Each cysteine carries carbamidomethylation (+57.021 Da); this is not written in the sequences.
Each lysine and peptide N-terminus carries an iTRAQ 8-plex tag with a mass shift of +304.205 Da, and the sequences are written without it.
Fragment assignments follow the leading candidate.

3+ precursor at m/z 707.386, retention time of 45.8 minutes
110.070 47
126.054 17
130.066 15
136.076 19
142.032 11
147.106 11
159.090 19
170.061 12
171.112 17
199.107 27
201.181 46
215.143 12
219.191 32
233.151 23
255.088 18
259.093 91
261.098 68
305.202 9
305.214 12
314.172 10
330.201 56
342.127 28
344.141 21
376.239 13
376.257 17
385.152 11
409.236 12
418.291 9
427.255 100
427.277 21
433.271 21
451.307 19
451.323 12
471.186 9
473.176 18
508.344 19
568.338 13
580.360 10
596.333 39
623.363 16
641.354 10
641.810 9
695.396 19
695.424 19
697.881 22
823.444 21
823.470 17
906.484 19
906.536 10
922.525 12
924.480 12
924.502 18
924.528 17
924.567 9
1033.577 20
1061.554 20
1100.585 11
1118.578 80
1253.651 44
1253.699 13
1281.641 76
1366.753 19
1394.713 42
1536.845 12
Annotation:
y2 +TL	233.15
y3 +P	330.20
y4 +P	427.26
b2 +AG	433.27
b3 +Y	596.33
b4 +V	695.40
b5 +Q	823.47
b6 +T	924.50
b7 +H	1061.55
b8 +G	1118.58
b9 +Y	1281.64
b10 +I	1394.71
b10^2	697.88
y2-H2O	215.14
y4-H2O	409.24
b6-H2O	906.48
b8-H2O	1100.59
a3	568.34
a9	1253.65
PT-CO internal	171.11
PT internal	199.11
Imm-H	110.07
Imm-Y	136.08
Imm-W	159.09
whole tag	305.21
Call: AGYVQTHGYIWIPPTL 0.99
Modifications: only the fixed ones
Theoretical neutral mass: 2119.1409 Da
Intensity explained: 51%
Organism: Arachis hypogaea
Measured neutral mass: 2119.136 Da
Order not shown by the fragments: A1-G2, W11-I12, T15-L16

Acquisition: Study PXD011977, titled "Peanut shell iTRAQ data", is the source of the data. The sample comes from Arachis hypogaea. The enzyme used for digestion was trypsin. Data were collected on TripleTOF 5600.